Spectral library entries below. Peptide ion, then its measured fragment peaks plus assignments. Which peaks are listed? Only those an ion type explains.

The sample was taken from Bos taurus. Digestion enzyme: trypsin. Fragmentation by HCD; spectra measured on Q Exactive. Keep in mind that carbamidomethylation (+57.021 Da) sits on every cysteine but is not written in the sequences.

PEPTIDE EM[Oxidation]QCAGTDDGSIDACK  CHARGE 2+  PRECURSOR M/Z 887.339
213.09 (0.15) b2-64
259.08 (0.38) b2-18
276.10 (0.19) internal M[Oxidation]Q
277.08 (0.25) b2
289.10 (0.12) internal QC
307.14 (0.44) y2
378.18 (0.27) y3
387.13 (0.57) b3-18
493.21 (0.62) y4
547.17 (0.19) b4-18
606.28 (0.19) y5
740.30 (0.19) y14-18(2+)
750.34 (0.36) y7
865.38 (0.26) y8
980.39 (0.51) y9
1081.45 (0.19) y10
1120.46 (0.20) y11-18
1138.47 (1.00) y11
1209.51 (0.60) y12
1369.55 (0.25) y13
1480.56 (0.16) y14-17
Probability correct: 0.99

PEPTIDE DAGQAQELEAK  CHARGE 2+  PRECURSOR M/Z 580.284
147.11 (0.33) y1
159.08 (0.74) a2
169.06 (0.15) b2-18
186.09 (0.22) internal GQ
187.07 (0.66) b2
218.15 (0.34) y2
226.08 (0.11) b3-18
244.09 (0.15) b3
257.12 (0.08) internal AGQ
329.18 (0.12) y3-18
347.19 (0.14) y3
359.19 (0.06) y6(2+)
372.15 (0.12) b4
443.19 (0.07) b5
449.73 (0.08) y8-18(2+)
460.28 (0.15) y4
478.74 (0.10) y9-17(2+)
589.32 (0.23) y5
699.37 (0.07) y6-18
700.35 (0.13) y6-17
717.38 (0.32) y6
788.42 (1.00) y7
899.46 (0.08) y8-17
916.47 (0.06) y8
956.47 (0.13) y9-17
973.49 (0.35) y9
Probability correct: 0.99

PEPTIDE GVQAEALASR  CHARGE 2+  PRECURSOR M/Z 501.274
157.10 (0.24) b2
172.11 (0.06) internal QA-28
175.12 (0.15) y1
183.08 (0.07) internal AE-18
200.10 (0.08) internal QA
201.09 (0.06) internal AE
262.15 (0.15) y2
267.15 (0.04) b3-18
285.16 (0.29) b3
296.16 (0.04) internal EAL-18
314.17 (0.04) internal EAL
333.19 (0.33) y3
356.19 (0.07) b4
414.22 (0.71) y8-18(2+)
423.23 (0.04) y8(2+)
446.27 (0.26) y4
499.30 (0.05) y5-18
517.31 (0.48) y5
628.34 (0.18) y6-18
646.35 (0.56) y6
717.39 (1.00) y7
828.42 (0.20) y8-17
845.45 (0.39) y8
Probability correct: 0.99

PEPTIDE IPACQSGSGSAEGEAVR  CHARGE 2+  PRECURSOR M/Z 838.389
169.10 (0.05) internal PA
175.12 (0.11) y1
183.15 (0.10) a2
211.14 (0.14) b2
274.19 (0.03) y2
282.18 (0.10) b3
289.09 (0.05) internal CQ
329.13 (0.12) internal PAC
345.22 (0.09) y3
414.22 (0.04) a4
442.21 (0.10) b4
457.19 (0.10) internal PACQ
531.29 (0.15) y5
544.22 (0.03) internal PACQS
570.27 (0.09) b5
657.30 (0.05) b6
660.33 (0.07) y6
689.29 (0.04) y14-17(2+)
697.80 (0.08) y14(2+)
731.37 (0.06) y7
772.83 (0.08) y16-18(2+)
773.34 (0.11) y16-17(2+)
781.85 (1.00) y16(2+)
818.39 (0.07) y8
829.38 (0.10) precursor-18(2+)
829.89 (0.13) precursor-18(2+) 13C
875.42 (0.16) y9
962.44 (0.11) y10
1019.47 (0.29) y11
1106.51 (0.42) y12
1145.50 (0.03) b12
1217.54 (0.05) y13-17
1234.56 (0.21) y13
1331.56 (0.03) b14
1394.60 (0.13) y14
1465.63 (0.21) y15
Probability correct: 0.99

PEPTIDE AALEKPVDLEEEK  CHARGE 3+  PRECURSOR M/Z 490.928
143.08 (0.26) b2
147.11 (0.40) y1
258.14 (0.14) y2-18
276.16 (0.14) y2
479.74 (0.10) y8(2+)
534.24 (0.11) y4
543.79 (0.27) y9(2+)
599.31 (0.11) y10-18(2+)
608.31 (0.14) y10(2+)
647.33 (0.15) y5
664.85 (0.22) y11(2+)
700.37 (0.13) y12(2+)
700.87 (0.13) y12(2+) 13C
762.36 (0.18) y6
861.43 (0.07) y7
958.47 (1.00) y8
Probability correct: 0.99